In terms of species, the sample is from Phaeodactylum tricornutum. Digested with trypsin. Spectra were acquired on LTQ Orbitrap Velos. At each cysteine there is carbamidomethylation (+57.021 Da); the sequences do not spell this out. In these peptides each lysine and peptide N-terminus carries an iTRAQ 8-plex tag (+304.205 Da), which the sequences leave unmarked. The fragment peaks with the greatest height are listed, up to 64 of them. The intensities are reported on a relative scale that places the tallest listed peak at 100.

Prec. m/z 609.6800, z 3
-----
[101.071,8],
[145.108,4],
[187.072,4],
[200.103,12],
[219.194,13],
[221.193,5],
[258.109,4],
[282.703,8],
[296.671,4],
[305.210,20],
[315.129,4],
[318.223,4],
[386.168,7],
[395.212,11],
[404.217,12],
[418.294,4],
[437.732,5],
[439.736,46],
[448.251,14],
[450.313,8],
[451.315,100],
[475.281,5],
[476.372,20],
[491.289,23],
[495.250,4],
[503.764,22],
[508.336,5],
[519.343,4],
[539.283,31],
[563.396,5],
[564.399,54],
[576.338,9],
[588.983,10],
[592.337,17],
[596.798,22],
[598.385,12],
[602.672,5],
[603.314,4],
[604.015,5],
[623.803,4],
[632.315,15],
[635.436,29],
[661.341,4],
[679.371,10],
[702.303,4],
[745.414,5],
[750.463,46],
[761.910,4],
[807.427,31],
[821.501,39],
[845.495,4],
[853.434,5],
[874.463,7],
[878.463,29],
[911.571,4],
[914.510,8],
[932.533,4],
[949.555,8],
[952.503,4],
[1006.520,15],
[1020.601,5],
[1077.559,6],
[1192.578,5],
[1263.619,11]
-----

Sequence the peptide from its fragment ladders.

With a charge of 3+, the precursor at m/z 609.6800 amounts to 1826.018 Da as a neutral molecule.

Reading the y ions from the C-terminus, with water plus a proton (19.018) as the start:
y1 451.315: +432.297 = K(+304.21)
y2 564.399: +113.084 = L/I
y3 635.436: +71.037 = A
y4 750.463: +115.027 = D
y5 821.501: +71.038 = A
y6 949.555: +128.054 = Q
y7 1020.601: +71.046 = A
Final y -> MH+: 806.42 = a gap that this step does not resolve

The b series is read from the N-terminus and starts from a proton (1.007):
b1 491.289: +490.282 = W with the terminal +304.21
b2 592.337: +101.048 = T
b3 679.371: +87.034 = S
b4 807.427: +128.056 = Q
b5 878.463: +71.036 = A
b6 1006.520: +128.057 = Q
b7 1077.559: +71.039 = A
b8 1192.578: +115.019 = D
b9 1263.619: +71.041 = A
Delta (MH+ - H2O - last b): 545.40 = maybe K(+304.21) + L/I; order not shown

Matched peptide: WTSQAQADALK. Calculated mass: 1826.015 Da. Note that the steps do not separate L from I.

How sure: 0.99
Peak annotations: 101.07 imm(Q), 187.07 internal AD, 200.10 internal QA, 258.11 internal ADA, 282.70 y2^2, 305.21 intact tag, 315.13 internal QAD, 318.22 y3^2, 386.17 internal AQAD, 451.32 y1, 475.28 y6^2, 491.29 b1, 564.40 y2, 592.34 b2, 635.44 y3, 679.37 b3, 750.46 y4, 807.43 b4, 821.50 y5, 878.46 b5, 932.53 y6-17, 949.56 y6, 1006.52 b6, 1020.60 y7, 1077.56 b7, 1192.58 b8, 1263.62 b9